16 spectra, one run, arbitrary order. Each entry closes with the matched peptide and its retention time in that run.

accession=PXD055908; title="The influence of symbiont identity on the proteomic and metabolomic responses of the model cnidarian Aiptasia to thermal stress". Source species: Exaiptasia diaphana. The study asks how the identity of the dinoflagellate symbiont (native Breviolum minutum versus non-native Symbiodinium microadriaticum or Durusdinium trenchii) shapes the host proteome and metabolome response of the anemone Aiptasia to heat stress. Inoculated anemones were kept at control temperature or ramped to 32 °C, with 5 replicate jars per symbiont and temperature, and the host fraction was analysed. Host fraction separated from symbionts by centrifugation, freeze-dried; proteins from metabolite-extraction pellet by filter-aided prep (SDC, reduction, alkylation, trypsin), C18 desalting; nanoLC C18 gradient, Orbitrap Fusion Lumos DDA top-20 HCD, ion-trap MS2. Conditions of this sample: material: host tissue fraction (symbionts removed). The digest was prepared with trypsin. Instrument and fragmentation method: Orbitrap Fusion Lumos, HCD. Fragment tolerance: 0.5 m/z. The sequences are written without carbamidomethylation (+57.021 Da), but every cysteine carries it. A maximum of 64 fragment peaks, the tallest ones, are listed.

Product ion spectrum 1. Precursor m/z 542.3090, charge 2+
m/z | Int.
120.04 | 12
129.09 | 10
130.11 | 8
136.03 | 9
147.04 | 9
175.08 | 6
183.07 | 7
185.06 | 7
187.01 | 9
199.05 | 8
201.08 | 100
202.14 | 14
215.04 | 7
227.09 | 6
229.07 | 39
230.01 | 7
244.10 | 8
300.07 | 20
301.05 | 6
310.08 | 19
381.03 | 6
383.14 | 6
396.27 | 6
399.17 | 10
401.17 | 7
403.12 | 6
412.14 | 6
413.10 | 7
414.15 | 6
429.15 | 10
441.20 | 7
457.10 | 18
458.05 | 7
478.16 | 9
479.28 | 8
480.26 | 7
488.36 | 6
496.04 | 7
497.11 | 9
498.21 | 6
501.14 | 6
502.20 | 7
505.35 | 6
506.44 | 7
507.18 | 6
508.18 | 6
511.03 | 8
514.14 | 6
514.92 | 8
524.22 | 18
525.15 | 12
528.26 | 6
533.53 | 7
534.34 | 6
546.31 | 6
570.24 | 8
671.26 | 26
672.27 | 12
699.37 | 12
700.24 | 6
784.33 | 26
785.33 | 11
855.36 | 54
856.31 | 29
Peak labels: 147.04 [y1 +K], 310.08 [y2 +Y], 457.10 [y3 +F], 570.24 [y4 +L], 671.26 [y5 +T], 784.33 [y6 +L], 855.36 [y7 +A], 229.07 [b2 +DL], 300.07 [b3 +A], 413.10 [b4 +L], 514.14 [b5 +T], 129.09 [y1-H2O], 201.08 [a2], 120.04 [imm F], 136.03 [imm Y], 458.05 [y3 M+1], 672.27 [y5 M+1], 785.33 [y6 M+1], 856.31 [y7 M+1]
Hits:
1) DLALTLFYK (99%)
Eluted at 81.9 min

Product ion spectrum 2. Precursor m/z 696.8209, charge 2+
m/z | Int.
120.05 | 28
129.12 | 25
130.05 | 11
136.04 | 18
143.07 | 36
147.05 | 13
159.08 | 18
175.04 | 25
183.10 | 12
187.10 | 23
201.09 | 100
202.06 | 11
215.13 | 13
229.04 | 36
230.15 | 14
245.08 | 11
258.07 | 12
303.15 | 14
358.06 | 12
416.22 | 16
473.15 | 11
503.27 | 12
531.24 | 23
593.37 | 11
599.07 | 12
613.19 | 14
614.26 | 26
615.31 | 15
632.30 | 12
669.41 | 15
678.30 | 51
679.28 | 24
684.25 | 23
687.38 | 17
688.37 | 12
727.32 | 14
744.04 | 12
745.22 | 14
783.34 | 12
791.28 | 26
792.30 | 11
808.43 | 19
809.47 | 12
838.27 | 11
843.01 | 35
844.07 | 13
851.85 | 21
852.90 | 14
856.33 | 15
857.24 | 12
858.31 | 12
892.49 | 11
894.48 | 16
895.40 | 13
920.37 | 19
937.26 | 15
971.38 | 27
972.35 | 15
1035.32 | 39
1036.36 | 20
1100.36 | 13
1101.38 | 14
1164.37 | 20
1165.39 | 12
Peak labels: 175.04 [y1 +R], 303.15 [y2 +Q], 416.22 [y3 +L], 531.24 [y4 +D], 678.30 [y5 +M[Oxidation]], 791.28 [y6 +I], 920.37 [y7 +E], 1035.32 [y8 +D], 1164.37 [y9 +E], 229.04 [b2 +DL], 358.06 [b3 +E], 473.15 [b4 +D], 201.09 [a2], 679.28 [y5 M+1], 792.30 [y6 M+1], 1036.36 [y8 M+1], 1165.39 [y9 M+1]
Hits:
1) DLEDEIM[Oxidation]DLQR (99%)
Eluted at 72.9 min

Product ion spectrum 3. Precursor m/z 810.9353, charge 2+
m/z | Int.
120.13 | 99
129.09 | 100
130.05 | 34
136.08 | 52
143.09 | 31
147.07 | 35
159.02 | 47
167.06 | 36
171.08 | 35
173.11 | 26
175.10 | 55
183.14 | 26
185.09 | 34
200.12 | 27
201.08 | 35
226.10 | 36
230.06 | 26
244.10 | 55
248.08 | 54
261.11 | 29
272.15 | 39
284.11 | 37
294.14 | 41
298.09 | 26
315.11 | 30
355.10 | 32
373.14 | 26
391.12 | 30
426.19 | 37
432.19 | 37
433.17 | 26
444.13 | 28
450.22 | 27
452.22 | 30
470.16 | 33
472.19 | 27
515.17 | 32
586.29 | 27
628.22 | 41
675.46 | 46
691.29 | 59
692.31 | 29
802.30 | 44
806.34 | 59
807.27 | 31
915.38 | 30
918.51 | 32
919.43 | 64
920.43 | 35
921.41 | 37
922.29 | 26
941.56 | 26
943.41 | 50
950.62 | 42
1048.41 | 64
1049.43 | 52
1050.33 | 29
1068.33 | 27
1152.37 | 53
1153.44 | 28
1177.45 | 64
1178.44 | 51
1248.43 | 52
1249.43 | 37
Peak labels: 175.10 [y1 +R], 450.22 [y3 +FK], 691.29 [y5 +QL], 806.34 [y6 +D], 919.43 [y7 +I], 1048.41 [y8 +E], 1177.45 [y9 +E], 1248.43 [y10 +A], 675.46 [y11++ +T], 159.02 [b2 +TG], 272.15 [b3 +L], 373.14 [b4 +T], 444.13 [b5 +A], 432.19 [y3-H2O], 355.10 [b4-H2O], 426.19 [b5-H2O], 244.10 [a3], 120.13 [imm F], 692.31 [y5 M+1], 807.27 [y6 M+1], 920.43 [y7 M+1], 1049.43 [y8 M+1], 1178.44 [y9 M+1], 1249.43 [y10 M+1]
Hits:
1) TGLTAEEIDQLFKR (99%)
Eluted at 70.2 min

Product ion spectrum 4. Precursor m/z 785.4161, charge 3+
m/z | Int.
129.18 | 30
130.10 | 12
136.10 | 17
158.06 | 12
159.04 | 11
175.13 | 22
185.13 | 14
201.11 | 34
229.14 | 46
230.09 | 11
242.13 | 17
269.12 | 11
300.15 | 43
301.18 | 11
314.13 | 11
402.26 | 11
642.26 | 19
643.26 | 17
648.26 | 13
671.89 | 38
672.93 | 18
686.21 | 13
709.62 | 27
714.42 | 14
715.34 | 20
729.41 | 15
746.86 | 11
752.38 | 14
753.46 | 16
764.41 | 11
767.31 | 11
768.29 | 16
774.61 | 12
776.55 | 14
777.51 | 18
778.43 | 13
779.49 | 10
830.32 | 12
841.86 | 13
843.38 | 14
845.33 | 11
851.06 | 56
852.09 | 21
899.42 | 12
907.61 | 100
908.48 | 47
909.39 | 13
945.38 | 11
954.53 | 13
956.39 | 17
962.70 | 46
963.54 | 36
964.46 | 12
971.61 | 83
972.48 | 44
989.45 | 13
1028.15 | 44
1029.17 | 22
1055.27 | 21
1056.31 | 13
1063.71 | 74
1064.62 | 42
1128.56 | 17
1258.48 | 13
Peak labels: 175.13 [y1 +R], 402.26 [y3 +VQ], 715.34 [y6 +ALE], 830.32 [y7 +D], 945.38 [y8 +D], 671.89 [y11++ +KLR], 729.41 [y12++ +D], 851.06 [y14++ +EN], 907.61 [y15++ +L], 971.61 [y16++ +Q], 648.26 [y16+++], 1028.15 [y17++ +L], 1063.71 [y18++ +A], 709.62 [y18+++], 1128.56 [y19++ +E], 229.14 [b2 +VE], 300.15 [b3 +A], 158.06 [y1-NH3], 962.70 [y16-H2O++], 201.11 [a2]
Hits:
1) VEALQLENDKLRDDALEVQR (99%)
Eluted at 58.9 min

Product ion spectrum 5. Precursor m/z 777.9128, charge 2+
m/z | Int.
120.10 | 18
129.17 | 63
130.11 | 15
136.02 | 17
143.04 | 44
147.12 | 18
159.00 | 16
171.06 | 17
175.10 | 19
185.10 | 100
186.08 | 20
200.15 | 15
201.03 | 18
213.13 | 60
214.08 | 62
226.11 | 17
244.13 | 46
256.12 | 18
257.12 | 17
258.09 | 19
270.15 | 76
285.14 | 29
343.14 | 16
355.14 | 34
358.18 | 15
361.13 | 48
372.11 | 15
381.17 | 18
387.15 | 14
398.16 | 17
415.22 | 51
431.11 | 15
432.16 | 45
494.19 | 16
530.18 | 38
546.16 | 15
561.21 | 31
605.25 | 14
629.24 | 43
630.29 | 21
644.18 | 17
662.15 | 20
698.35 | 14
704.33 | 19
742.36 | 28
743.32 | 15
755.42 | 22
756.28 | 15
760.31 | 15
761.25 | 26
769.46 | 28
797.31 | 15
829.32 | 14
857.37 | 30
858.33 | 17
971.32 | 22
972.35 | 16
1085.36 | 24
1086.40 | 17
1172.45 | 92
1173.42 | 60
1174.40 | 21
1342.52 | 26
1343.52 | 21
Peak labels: 147.12 [y1 +K], 244.13 [y2 +P], 358.18 [y3 +N], 415.22 [y4 +G], 530.18 [y5 +D], 629.24 [y6 +V], 742.36 [y7 +I], 857.37 [y8 +D], 971.32 [y9 +N], 1085.36 [y10 +N], 1172.45 [y11 +S], 1342.52 [y13 +GI], 213.13 [b2 +LV], 270.15 [b3 +G], 698.35 [b7], 226.11 [y2-H2O], 398.16 [y4-NH3], 185.10 [a2], 630.29 [y6 M+1], 743.32 [y7 M+1], 858.33 [y8 M+1], 972.35 [y9 M+1], 1086.40 [y10 M+1], 1173.42 [y11 M+1], 1343.52 [y13 M+1]
Hits:
1) LVGISNNDIVDGNPK (99%)
Eluted at 53.4 min

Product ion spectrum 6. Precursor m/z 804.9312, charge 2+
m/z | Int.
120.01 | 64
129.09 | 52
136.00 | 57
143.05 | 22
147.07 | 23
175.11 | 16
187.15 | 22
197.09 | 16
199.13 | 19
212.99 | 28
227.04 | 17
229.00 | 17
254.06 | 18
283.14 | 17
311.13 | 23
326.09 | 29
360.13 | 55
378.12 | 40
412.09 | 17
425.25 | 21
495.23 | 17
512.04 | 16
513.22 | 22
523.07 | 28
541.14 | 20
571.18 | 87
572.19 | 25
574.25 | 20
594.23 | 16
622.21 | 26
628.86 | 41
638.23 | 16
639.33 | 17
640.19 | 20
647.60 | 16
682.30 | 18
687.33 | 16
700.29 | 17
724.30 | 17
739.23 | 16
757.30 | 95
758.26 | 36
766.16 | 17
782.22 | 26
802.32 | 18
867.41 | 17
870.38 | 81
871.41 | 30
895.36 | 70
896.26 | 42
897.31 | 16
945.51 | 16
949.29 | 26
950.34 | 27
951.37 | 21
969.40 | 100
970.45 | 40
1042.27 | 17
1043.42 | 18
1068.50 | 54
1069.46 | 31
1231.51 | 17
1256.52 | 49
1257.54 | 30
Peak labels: 147.07 [y1 +K], 571.18 [y5], 700.29 [y6 +E], 757.30 [y7 +G], 870.38 [y8 +L], 969.40 [y9 +V], 1068.50 [y10 +V], 1231.51 [y11 +Y], 378.12 [b3 +ETF], 541.14 [b4 +Y], 640.19 [b5 +V], 739.23 [b6 +V], 129.09 [y1-H2O], 682.30 [y6-H2O], 212.99 [b2-H2O], 360.13 [b3-H2O], 523.07 [b4-H2O], 622.21 [b5-H2O], 513.22 [a4], 120.01 [imm F], 136.00 [imm Y], 572.19 [y5 M+1], 758.26 [y7 M+1], 871.41 [y8 M+1], 970.45 [y9 M+1], 1069.46 [y10 M+1]
Hits:
1) ETFYVVLGEPEVVK (99%)
Eluted at 74.5 min

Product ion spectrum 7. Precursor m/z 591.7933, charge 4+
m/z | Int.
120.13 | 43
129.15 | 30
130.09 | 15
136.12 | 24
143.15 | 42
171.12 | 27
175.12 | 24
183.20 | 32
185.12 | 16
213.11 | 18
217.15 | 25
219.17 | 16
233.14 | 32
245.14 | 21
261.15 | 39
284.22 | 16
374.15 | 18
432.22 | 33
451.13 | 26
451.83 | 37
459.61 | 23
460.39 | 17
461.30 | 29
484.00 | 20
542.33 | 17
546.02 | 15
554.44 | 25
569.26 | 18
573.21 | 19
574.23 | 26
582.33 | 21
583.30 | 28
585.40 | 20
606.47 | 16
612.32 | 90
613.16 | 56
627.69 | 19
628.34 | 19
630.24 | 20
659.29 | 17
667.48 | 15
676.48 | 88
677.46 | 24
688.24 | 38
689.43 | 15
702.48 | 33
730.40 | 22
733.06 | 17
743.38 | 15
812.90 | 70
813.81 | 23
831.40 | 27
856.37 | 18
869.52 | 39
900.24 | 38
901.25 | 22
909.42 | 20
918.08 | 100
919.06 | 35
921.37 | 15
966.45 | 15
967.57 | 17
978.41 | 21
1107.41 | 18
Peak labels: 175.12 [y1 +R], 659.29 [y5], 730.40 [y6 +A], 831.40 [y7 +T], 978.41 [y8 +F], 1107.41 [y9 +E], 554.44 [y9++], 627.69 [y10++ +F], 676.48 [y11++ +P], 733.06 [y12++ +I], 574.23 [b5], 688.24 [b6 +N], 900.24 [b8 +PD], 918.08 [b16++], 120.13 [imm F], 689.43 [b6 M+1], 901.25 [b8 M+1]
Hits:
1) DSEKNNPDIPFEFTAENLKR (99%)
Eluted at 63.1 min

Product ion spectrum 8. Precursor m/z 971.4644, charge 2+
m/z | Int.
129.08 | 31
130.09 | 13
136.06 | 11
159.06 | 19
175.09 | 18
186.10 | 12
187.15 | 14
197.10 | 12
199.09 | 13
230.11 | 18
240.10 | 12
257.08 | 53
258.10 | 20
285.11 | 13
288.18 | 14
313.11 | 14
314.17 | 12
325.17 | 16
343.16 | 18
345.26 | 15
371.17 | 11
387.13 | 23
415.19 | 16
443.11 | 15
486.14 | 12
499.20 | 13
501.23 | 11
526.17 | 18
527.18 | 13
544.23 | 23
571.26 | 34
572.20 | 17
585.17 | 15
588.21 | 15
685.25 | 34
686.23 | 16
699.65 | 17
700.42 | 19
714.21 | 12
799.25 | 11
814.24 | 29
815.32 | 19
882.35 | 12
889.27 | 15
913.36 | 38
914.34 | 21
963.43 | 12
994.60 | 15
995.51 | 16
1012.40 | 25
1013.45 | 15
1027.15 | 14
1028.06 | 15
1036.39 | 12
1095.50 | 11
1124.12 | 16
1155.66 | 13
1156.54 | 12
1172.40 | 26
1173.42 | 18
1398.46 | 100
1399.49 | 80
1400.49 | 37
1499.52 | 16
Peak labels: 175.09 [y1 +R], 345.26 [y3 +AV], 571.26 [y5 +PE], 685.25 [y6 +N], 814.24 [y7 +E], 913.36 [y8 +V], 1012.40 [y9 +V], 1172.40 [y10 +C], 1398.46 [y12 +PE], 699.65 [y12++], 1499.52 [y13 +T], 129.08 [b2 +AG], 257.08 [b3 +Q], 443.11 [b4 +W], 544.23 [b5 +T], 995.51 [y9-NH3], 240.10 [b3-NH3], 526.17 [b5-H2O], 415.19 [a4], 159.06 [imm W], 572.20 [y5 M+1], 686.23 [y6 M+1], 815.32 [y7 M+1], 914.34 [y8 M+1], 1013.45 [y9 M+1], 1173.42 [y10 M+1], 1399.49 [y12 M+1]
Hits:
1) AGQWTPECVVENPEAVR (99%)
Eluted at 64.4 min

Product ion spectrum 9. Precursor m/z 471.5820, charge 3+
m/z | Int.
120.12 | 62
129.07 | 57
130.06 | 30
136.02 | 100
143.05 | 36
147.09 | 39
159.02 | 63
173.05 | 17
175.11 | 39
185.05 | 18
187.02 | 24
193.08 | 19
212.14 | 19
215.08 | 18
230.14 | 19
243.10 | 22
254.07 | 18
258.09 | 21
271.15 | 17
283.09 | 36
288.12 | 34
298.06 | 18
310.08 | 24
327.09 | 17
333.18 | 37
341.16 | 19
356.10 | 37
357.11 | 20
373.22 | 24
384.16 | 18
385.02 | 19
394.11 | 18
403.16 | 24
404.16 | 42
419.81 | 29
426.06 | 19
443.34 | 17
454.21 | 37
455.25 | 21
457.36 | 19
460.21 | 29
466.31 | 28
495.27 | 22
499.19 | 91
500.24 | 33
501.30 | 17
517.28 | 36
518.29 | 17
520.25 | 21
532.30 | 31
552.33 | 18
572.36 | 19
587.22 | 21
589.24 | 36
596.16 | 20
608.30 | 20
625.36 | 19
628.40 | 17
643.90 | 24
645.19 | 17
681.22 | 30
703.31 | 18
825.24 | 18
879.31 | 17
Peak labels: 147.09 [y1 +K], 333.18 [y2 +W], 404.16 [y3 +A], 517.28 [y4 +L], 703.31 [y6 +DA], 271.15 [b2 +NR], 136.02 [b2++], 384.16 [b3 +I], 499.19 [b4 +D], 129.07 [y1-H2O], 254.07 [b2-NH3], 243.10 [a2], 356.10 [b6++ or a3], 159.02 [imm W], 500.24 [b4 M+1]
Hits:
1) NRIDPNDALAWK (99%)
Eluted at 50.3 min

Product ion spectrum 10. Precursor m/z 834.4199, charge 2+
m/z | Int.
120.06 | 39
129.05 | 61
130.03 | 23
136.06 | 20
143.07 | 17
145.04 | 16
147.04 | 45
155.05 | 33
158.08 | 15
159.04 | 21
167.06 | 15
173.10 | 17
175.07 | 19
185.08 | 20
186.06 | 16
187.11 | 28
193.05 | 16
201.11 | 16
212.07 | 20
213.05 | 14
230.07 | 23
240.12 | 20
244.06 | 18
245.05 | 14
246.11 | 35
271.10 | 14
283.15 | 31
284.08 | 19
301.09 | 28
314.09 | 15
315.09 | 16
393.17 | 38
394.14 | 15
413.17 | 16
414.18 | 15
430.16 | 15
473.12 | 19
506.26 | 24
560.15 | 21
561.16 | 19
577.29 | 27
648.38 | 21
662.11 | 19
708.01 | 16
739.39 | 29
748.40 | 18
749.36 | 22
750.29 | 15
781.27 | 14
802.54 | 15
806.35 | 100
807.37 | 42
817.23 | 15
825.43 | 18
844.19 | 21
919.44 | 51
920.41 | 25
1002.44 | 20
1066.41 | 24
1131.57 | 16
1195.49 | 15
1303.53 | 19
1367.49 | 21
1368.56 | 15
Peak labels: 147.04 [y1 +K], 246.11 [y2 +V], 393.17 [y3 +F], 506.26 [y4 +L], 577.29 [y5 +A], 648.38 [y6 +A], 749.36 [y7 +T], 806.35 [y8 +G], 919.44 [y9 +L], 1066.41 [y10 +M[Oxidation]], 1195.49 [y11 +E], 1367.49 [y13 +GD], 748.40 [y14++ +Q], 173.10 [b2 +AT], 301.09 [b3 +Q], 473.12 [b5 +GD], 129.05 [y1-H2O], 155.05 [b2-H2O], 283.15 [b3-H2O], 844.19 [b8-H2O], 1002.44 [b10-H2O], 145.04 [a2], 825.43 [p-H2O++], 120.06 [imm F], 807.37 [y8 M+1], 920.41 [y9 M+1], 1368.56 [y13 M+1]
Hits:
1) ATQGDEM[Oxidation]LGTAALFVK (99%)
Eluted at 63.7 min

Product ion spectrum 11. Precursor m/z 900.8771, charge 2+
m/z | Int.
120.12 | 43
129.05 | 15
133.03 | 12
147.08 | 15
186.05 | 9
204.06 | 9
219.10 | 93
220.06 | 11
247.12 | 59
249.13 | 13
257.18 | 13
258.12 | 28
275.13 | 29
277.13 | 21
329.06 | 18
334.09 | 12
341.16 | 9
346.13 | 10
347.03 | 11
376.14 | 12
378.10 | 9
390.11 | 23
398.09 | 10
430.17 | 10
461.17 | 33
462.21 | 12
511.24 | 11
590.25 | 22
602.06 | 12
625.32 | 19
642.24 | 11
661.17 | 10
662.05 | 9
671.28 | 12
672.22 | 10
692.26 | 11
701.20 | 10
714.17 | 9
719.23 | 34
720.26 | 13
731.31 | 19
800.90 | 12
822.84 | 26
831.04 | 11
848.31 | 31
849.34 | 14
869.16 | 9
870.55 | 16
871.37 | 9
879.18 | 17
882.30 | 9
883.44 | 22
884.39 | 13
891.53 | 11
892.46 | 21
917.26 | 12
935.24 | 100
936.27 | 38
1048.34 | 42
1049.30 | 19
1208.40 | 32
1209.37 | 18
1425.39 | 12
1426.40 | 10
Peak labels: 147.08 [y1 +K], 275.13 [y2 +Q], 390.11 [y3 +D], 461.17 [y4 +A], 590.25 [y5 +E], 719.23 [y6 +E], 848.31 [y7 +E], 935.24 [y8 +S], 1048.34 [y9 +L], 1208.40 [y10 +C], 1425.39 [y12 +GC], 247.12 [b2 +VF], 376.14 [b3 +E], 129.05 [y1-H2O], 257.18 [y2-H2O], 258.12 [y2-NH3], 701.20 [y6-H2O], 219.10 [a2], 120.12 [imm F], 462.21 [y4 M+1], 720.26 [y6 M+1], 849.34 [y7 M+1], 936.27 [y8 M+1], 1049.30 [y9 M+1], 1209.37 [y10 M+1], 1426.40 [y12 M+1]
Hits:
1) VFEGCCLSEEEADQK (99%)
Eluted at 45.4 min

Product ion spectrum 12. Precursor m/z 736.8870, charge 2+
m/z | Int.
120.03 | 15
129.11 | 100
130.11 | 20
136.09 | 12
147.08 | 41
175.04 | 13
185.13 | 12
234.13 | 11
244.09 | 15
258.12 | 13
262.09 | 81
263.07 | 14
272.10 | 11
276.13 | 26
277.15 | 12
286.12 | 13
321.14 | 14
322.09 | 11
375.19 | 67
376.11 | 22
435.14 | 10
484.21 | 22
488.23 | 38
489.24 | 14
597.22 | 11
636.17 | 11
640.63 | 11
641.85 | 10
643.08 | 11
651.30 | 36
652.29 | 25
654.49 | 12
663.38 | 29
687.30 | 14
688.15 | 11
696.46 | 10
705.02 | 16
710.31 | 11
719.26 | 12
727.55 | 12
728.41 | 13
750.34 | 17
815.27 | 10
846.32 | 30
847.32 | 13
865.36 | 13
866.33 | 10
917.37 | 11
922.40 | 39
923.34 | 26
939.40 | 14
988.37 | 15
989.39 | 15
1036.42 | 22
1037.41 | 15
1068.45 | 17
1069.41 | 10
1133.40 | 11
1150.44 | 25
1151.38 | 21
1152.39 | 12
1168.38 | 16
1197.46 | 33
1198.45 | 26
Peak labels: 147.08 [y1 +K], 234.13 [y2 +S], 321.14 [y3 +S], 484.21 [y4 +Y], 597.22 [y5 +L], 710.31 [y6 +L], 939.40 [y8 +TQ], 1068.45 [y9 +E], 1197.46 [y10 +E], 663.38 [y11++ +K], 276.13 [b2 +FK], 129.11 [y1-H2O], 258.12 [b2-H2O], 136.09 [imm Y], 1069.41 [y9 M+1], 1198.45 [y10 M+1]
Hits:
1) FKEETQLLYSSK (99%)
Eluted at 42.0 min

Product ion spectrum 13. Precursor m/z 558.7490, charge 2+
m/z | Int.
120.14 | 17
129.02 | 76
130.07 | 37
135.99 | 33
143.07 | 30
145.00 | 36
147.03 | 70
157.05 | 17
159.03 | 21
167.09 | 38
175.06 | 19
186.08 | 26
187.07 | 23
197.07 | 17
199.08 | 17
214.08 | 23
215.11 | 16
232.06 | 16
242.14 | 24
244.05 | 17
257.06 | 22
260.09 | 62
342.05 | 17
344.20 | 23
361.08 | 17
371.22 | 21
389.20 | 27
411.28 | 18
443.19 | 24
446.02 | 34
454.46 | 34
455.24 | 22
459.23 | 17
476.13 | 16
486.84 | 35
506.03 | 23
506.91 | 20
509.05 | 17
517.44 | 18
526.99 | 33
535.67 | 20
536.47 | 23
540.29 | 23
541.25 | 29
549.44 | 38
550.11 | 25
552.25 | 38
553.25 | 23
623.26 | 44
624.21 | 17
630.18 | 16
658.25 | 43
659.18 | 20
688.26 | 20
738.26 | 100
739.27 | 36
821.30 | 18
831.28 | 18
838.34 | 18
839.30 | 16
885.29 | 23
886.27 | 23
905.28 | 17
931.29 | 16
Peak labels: 147.03 [y1 +K], 260.09 [y2 +L], 389.20 [y3 +E], 552.25 [y4 +Y], 623.26 [y5 +A], 738.26 [y6 +D], 885.29 [y7 +M[Oxidation]], 443.19 [y7++], 486.84 [y8++ +S], 145.00 [b2 +SG], 232.06 [b3 +S], 129.02 [y1-H2O], 242.14 [y2-H2O], 214.08 [b3-H2O], 361.08 [b4-H2O], 476.13 [b5-H2O], 549.44 [p-H2O++], 135.99 [imm Y], 624.21 [y5 M+1], 739.27 [y6 M+1]
Hits:
1) SGSM[Oxidation]DAYELK (99%)
Eluted at 28.6 min

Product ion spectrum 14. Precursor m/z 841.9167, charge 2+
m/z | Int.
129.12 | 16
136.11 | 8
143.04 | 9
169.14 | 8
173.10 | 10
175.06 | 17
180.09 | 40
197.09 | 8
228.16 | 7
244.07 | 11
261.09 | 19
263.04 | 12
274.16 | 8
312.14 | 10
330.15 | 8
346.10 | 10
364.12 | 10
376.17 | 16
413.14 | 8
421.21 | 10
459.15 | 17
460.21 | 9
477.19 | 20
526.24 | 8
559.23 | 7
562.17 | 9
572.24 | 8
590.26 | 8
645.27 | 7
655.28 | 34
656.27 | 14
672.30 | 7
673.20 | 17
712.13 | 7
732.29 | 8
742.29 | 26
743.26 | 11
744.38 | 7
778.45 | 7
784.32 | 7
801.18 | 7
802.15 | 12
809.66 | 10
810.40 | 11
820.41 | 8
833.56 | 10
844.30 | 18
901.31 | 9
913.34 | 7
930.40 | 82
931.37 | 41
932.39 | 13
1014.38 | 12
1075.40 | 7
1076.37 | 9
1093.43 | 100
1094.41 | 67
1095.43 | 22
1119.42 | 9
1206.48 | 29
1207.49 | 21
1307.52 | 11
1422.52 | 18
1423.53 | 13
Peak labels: 175.06 [y1 +R], 274.16 [y2 +V], 421.21 [y3 +F], 655.28 [y5 +PH], 742.29 [y6 +S], 930.40 [y8 +ST], 1093.43 [y9 +Y], 1206.48 [y10 +L], 1307.52 [y11 +T], 1422.52 [y12 +D], 261.09 [b2 +LM[Oxidation]], 376.17 [b3 +D], 477.19 [b4 +T], 590.26 [b5 +L], 413.14 [y7-H2O++], 1075.40 [y9-H2O], 1076.37 [y9-NH3], 645.27 [y11-H2O++], 244.07 [b2-NH3], 459.15 [b4-H2O], 572.24 [b5-H2O], 562.17 [a5], 136.11 [imm Y], 656.27 [y5 M+1], 743.26 [y6 M+1], 931.37 [y8 M+1], 1094.41 [y9 M+1], 1207.49 [y10 M+1], 1423.53 [y12 M+1]
Hits:
1) LM[Oxidation]DTLYSTSPHFVR (99%)
Eluted at 51.4 min

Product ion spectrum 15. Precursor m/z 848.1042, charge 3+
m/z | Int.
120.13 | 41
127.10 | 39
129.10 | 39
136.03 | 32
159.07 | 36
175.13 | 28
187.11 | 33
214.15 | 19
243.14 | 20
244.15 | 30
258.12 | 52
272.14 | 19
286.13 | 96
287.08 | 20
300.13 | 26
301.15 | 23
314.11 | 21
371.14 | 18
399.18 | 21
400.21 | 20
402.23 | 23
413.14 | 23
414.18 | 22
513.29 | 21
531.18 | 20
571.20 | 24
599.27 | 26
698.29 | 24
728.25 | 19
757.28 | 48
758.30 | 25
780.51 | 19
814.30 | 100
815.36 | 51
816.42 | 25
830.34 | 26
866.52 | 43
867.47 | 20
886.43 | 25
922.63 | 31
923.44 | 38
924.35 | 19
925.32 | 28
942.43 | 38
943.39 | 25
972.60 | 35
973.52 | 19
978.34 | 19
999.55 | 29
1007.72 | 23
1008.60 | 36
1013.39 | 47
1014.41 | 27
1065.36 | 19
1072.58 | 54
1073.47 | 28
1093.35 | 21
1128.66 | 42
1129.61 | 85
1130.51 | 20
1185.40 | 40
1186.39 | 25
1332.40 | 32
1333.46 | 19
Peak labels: 175.13 [y1 +R], 402.23 [y3 +VQ], 531.18 [y4 +E], 757.28 [y6 +PE], 814.30 [y7 +G], 942.43 [y8 +Q], 1013.39 [y9 +A], 1185.40 [y11 +GD], 1332.40 [y12 +F], 780.51 [y14++ +KV], 866.52 [y16++ +GD], 923.44 [y17++ +L], 972.60 [y18++ +V], 1007.72 [y19++ +A], 1072.58 [y20++ +E], 286.13 [b2 +VW], 399.18 [b3 +I], 599.27 [b5 +EA], 698.29 [b6 +V], 925.32 [y8-NH3], 258.12 [a2], 371.14 [a3], 571.20 [a5], 1128.66 [y10 or y21++], 120.13 [imm F], 159.07 [imm W], 758.30 [y6 M+1], 815.36 [y7 M+1], 943.39 [y8 M+1], 1014.41 [y9 M+1], 1186.39 [y11 M+1], 1333.46 [y12 M+1]
Hits:
1) VWIEAVLGDKVFGDAQGPEEVQR (99%)
Eluted at 83.7 min

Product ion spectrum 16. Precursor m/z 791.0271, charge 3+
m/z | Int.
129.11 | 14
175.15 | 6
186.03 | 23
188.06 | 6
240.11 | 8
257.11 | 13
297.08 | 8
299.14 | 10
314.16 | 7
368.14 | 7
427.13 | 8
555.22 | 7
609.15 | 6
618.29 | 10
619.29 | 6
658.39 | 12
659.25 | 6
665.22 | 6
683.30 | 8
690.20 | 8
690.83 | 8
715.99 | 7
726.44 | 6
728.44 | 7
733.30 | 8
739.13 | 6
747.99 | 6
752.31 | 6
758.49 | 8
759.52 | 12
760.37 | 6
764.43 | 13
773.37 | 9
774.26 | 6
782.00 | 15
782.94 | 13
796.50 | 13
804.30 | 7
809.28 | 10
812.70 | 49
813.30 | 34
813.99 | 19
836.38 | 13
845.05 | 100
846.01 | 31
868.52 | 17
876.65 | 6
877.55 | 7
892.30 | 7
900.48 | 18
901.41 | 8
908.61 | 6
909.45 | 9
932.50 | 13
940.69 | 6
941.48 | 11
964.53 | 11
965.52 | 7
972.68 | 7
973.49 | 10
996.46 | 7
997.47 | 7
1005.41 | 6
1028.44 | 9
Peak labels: 175.15 [y1 +R], 618.29 [y5], 733.30 [y6 +D], 690.20 [y11++], 747.99 [y12++ +D], 796.50 [y13++ +P], 845.05 [y14++ +P], 299.14 [b3 +[Acetyl]-AGQ], 427.13 [b4 +Q], 555.22 [b5 +Q], 683.30 [b6 +Q], 665.22 [b6-H2O], 868.52 [b15-H2O++]
Hits:
1) [Acetyl]-AGQQQQPPDVEM[Oxidation]RDDEVSQR (99%)
Eluted at 40.1 min